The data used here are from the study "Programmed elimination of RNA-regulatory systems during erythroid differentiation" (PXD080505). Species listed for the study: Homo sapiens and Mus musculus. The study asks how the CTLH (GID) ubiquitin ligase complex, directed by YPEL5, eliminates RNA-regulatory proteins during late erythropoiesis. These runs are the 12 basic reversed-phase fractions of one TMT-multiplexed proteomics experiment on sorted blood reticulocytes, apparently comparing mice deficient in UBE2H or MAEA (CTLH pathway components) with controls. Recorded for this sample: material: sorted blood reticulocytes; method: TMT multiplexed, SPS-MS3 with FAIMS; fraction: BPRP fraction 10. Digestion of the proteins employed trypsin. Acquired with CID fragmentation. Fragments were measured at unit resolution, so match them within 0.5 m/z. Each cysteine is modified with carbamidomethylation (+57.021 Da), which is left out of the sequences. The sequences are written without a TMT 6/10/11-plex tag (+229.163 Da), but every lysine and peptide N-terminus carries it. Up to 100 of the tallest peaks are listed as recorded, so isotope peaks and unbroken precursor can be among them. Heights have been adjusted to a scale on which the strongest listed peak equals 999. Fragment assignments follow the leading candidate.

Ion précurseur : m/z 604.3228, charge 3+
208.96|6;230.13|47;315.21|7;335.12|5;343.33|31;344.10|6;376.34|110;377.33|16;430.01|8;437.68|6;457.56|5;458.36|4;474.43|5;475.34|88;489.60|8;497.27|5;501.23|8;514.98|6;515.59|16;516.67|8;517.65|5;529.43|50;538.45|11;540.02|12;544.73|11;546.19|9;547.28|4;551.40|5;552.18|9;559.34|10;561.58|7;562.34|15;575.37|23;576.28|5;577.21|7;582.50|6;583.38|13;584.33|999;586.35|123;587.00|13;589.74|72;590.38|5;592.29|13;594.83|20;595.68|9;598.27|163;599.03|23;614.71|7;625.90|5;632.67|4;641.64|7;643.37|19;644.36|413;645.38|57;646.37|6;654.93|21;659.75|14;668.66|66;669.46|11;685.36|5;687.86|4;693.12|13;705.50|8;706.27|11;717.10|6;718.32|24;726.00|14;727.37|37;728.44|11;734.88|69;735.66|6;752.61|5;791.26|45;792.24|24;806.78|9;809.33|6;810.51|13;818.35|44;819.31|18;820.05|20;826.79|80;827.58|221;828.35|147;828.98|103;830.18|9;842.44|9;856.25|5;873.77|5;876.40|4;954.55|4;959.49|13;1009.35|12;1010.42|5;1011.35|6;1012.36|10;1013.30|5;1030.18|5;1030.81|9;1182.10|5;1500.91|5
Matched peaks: 376.34 -> y1+, 475.34 -> y2+, 727.37 -> y4+, 584.33 -> y8++, 734.88 -> y10++, 343.33 -> b1+, 529.43 -> b2+, 644.36 -> b3+, 668.66 -> b9++, 718.32 -> b10++, 575.37 -> y8-H2O++, 598.27 -> precursor-H2O+++, 377.33 -> y1+ isotope, 645.38 -> b3+ isotope, 728.44 -> y4+ isotope
Top hit: LWDHATMTEVK, carrying a sodium ion in place of a proton (+21.982 Da) at an undetermined site (prob. 90%)